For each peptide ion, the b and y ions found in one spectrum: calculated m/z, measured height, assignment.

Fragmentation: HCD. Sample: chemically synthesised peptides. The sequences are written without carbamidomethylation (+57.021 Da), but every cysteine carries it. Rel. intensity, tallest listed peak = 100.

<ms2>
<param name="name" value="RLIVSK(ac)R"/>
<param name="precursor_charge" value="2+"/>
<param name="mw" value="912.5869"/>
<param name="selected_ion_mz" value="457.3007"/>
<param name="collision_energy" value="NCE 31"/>
<moz>175.12 270.19 285.19 345.22 383.28 432.26 482.34 531.32 569.38 644.41 739.48 757.49</moz>
<int>78 9 2 7 20 17 46 37 42 72 45 100</int>
<ion>"y1" "b2" "b5++" "y2" "b3" "y3" "b4" "y4" "b5" "y5" "b6" "y6"</ion>
</ms2>

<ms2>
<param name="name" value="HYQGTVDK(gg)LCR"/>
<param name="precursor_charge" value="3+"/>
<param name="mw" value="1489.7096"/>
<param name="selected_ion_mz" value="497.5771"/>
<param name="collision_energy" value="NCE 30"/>
<moz>175.12 215.10 224.62 243.61 294.13 301.13 335.15 345.69 403.20 429.19 448.23 452.74 486.21 503.26 522.25 578.79 587.26 677.33 686.33 690.37 801.35 805.40 904.47 1005.51 1062.54</moz>
<int>23 6 3 2 9 33 68 12 16 10 100 9 18 2 3 2 47 2 20 38 20 80 12 2 4</int>
<ion>"y1" "b3++" "y3++" "b4++" "b5++" "b2" "y2" "y4++" "y5++" "b3" "y3" "y6++" "b4" "y7++" "b8++" "b9++" "b5" "y10++" "b6" "y4" "b7" "y5" "y6" "y7" "y8"</ion>
</ms2>

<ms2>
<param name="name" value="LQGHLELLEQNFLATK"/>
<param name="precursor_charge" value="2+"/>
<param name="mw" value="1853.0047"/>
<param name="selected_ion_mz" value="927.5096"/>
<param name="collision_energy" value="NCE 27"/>
<moz>147.11 242.15 248.16 299.17 319.20 432.28 436.23 549.31 579.35 581.32 638.34 678.36 693.39 711.87 768.41 778.43 791.44 803.93 806.94 821.45 854.46 870.97 904.53 950.49 1033.57 1063.58 1161.63 1176.66 1275.67 1305.70 1418.79 1422.74 1535.82 1606.86 1612.87 1707.91</moz>
<int>15 14 42 2 49 25 50 58 12 8 30 55 24 44 9 50 54 3 94 24 8 19 40 62 28 56 12 64 17 100 61 18 30 22 24 3</int>
<ion>"y1" "b2" "y2" "b3" "y3" "y4" "b4" "b5" "y5" "b10++" "b11++" "b6" "y6" "b12++" "b13++" "y13++" "b7" "b14++" "y14++" "y7" "b15++" "y15++" "b8" "y8" "b9" "y9" "b10" "y10" "b11" "y11" "y12" "b12" "b13" "b14" "y14" "b15"</ion>
</ms2>

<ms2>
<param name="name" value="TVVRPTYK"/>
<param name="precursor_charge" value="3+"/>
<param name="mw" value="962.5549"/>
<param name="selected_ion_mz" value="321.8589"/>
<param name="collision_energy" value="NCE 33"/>
<moz>147.11 201.12 310.18 332.69 382.23 411.22 431.76 508.28 553.35 664.38 763.45</moz>
<int>100 13 39 6 68 8 19 31 41 26 26</int>
<ion>"y1" "b2" "y2" "y5++" "y6++" "y3" "y7++" "y4" "b5" "y5" "y6"</ion>
</ms2>

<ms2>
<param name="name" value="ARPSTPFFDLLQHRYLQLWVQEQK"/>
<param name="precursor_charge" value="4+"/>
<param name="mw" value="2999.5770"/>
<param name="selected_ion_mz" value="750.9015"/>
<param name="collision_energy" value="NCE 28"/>
<moz>147.11 228.15 275.17 305.67 379.20 510.25 513.28 532.27 556.30 566.79 610.65 623.33 631.34 648.35 661.37 691.03 728.73 745.91 757.40 814.44 817.42 823.78 866.46 878.47 904.47 909.48 930.50 935.01 972.02 991.55 1019.49 1036.05 1049.07 1058.56 1092.59 1122.60 1132.58 1245.66</moz>
<int>30 20 20 10 20 40 60 40 10 20 10 10 50 30 10 70 70 10 60 50 50 20 20 50 20 20 30 80 20 30 100 30 30 20 30 40 40 20</int>
<ion>"y1" "b2" "y2" "b6++" "b7++" "b9++" "b5" "y4" "b14+++" "b10++" "b15+++" "b11++" "y5" "b16+++" "y15+++" "b17+++" "b18+++" "y11++" "b7" "y12++" "y6" "b20+++" "b21+++" "y13++" "b8" "b22+++" "y7" "y14++" "b16++" "y15++" "b9" "b17++" "y16++" "y8" "b18++" "y17++" "b10" "b11"</ion>
</ms2>

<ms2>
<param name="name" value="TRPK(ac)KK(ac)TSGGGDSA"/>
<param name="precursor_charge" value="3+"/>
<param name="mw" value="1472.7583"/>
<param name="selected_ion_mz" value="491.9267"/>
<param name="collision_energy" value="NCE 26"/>
<moz>177.09 258.16 412.26 462.78 506.30 534.81 563.32 591.83 649.35 692.86 823.51</moz>
<int>18 10 1 3 2 5 12 19 100 31 1</int>
<ion>"y2" "b2" "b6++" "b7++" "b8++" "b9++" "b10++" "b11++" "b12++" "b13++" "b6"</ion>
</ms2>

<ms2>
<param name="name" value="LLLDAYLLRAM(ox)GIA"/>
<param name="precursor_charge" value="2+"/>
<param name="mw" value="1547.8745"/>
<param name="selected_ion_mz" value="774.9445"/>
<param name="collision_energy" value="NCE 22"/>
<moz>203.14 227.18 260.16 340.26 407.20 455.29 478.23 526.32 547.80 571.85 634.33 645.37 661.86 673.88 689.39 718.40 730.42 747.42 802.47 860.50 915.55 1023.57 1071.66 1094.60 1142.69 1209.63 1289.73 1322.71 1346.75 1435.80</moz>
<int>5 75 16 21 15 27 32 31 2 5 85 41 28 100 49 5 95 66 44 54 27 56 41 22 20 40 19 29 14 1</int>
<ion>"y2" "b2" "y3" "b3" "y4" "b4" "y5" "b5" "y10++" "b10++" "y6" "b11++" "y12++" "b12++" "b6" "y13++" "b13++" "y7" "b7" "y8" "b8" "y9" "b9" "y10" "b10" "y11" "b11" "y12" "b12" "y13"</ion>
</ms2>

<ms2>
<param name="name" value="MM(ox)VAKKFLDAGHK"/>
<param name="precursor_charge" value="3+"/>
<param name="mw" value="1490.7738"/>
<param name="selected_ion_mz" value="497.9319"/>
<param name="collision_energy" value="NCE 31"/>
<moz>147.11 279.08 284.17 320.67 341.19 353.19 378.15 412.23 426.73 449.19 458.26 483.27 522.30 527.26 540.78 557.82 607.36 640.34 673.34 680.87 705.38 787.41 915.50 1043.60 1114.64</moz>
<int>79 81 13 4 11 6 21 51 13 9 15 11 19 55 6 47 100 34 23 53 9 34 17 2 2</int>
<ion>"y1" "b2" "y2" "y6++" "y3" "b6++" "b3" "y4" "b7++" "b4" "y8++" "b8++" "y9++" "y5" "b9++" "y10++" "y11++" "y6" "b12++" "y12++" "b6" "y7" "y8" "y9" "y10"</ion>
</ms2>

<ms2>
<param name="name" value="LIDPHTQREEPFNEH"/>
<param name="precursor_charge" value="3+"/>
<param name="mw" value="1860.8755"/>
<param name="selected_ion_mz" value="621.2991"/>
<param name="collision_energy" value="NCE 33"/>
<moz>156.08 227.18 285.12 322.15 342.20 399.16 529.24 546.23 576.31 593.27 610.31 643.28 643.79 712.32 760.85 789.39 818.36 853.91 874.90 901.37 1057.47 1185.53 1219.61 1286.58 1423.63</moz>
<int>80 20 11 2 14 10 2 10 1 4 7 23 27 32 100 2 21 1 4 1 1 2 1 6 1</int>
<ion>"y1" "b2" "y2" "y5++" "b3" "y3" "y8++" "y4" "b5" "y9++" "b10++" "y5" "y10++" "y11++" "y12++" "b13++" "y13++" "b14++" "y14++" "y7" "y8" "y9" "b10" "y10" "y11"</ion>
</ms2>

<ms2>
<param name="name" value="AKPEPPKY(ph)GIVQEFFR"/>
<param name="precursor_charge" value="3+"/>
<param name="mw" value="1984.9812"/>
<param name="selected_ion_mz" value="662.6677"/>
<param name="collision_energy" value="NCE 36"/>
<moz>175.12 200.14 322.19 469.26 598.30 683.83 726.36 732.36 780.88 825.43 893.93 938.51 995.53 1238.56 1366.66 1463.71</moz>
<int>6 7 3 7 9 6 16 32 100 13 4 2 8 6 2 5</int>
<ion>"y1" "b2" "y2" "y3" "y4" "y10++" "y5" "y11++" "y12++" "y6" "y14++" "y7" "y8" "y9" "y10" "y11"</ion>
</ms2>